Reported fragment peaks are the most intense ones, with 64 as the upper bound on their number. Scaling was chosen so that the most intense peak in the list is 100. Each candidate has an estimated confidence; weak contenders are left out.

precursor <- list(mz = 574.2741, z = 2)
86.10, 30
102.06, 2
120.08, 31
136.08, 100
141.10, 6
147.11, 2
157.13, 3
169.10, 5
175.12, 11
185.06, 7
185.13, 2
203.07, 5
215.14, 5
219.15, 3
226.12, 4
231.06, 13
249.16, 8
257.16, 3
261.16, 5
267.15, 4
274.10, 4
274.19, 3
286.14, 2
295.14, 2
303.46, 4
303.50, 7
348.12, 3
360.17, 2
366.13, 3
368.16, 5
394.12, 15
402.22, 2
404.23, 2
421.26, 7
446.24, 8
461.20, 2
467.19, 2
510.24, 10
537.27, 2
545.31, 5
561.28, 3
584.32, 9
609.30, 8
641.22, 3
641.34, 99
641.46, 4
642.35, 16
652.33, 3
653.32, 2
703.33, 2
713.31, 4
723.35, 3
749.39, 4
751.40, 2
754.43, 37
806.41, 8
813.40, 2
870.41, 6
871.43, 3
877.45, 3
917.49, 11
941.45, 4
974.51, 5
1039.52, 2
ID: DDYIGYFVR
Posterior probability: 99%
Modifications: none; Elemental formula: C54H74N12O16; Calculated monoisotopic mass: 1146.5346 Da; Precursor mass error: -0.8 ppm; Share of listed intensity explained: 66%; Backbone bonds with an ion: 7 of 8; Species: Drosophila melanogaster
Annotation: imm. L/I 86.10 | imm. F 120.08 | imm. Y 136.08 | y1 175.12 | a2 203.07 | b2 231.06 | y2-NH3 257.16 | y2 274.19 | a3 366.13 | internal GYF 368.16 | b3 394.12 | y3-NH3 404.23 | y3 421.26 | y4 584.32 | y5 641.34 | y6 754.43 | y7 917.49

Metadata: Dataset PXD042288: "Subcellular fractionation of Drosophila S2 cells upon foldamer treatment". The specimen is from Drosophila melanogaster. Recorded for this sample: material: cultured cells; medium: Schneider's Drosophila medium; time: 48 h. The enzyme used for digestion was trypsin. Instrument: Q Exactive HF, HCD.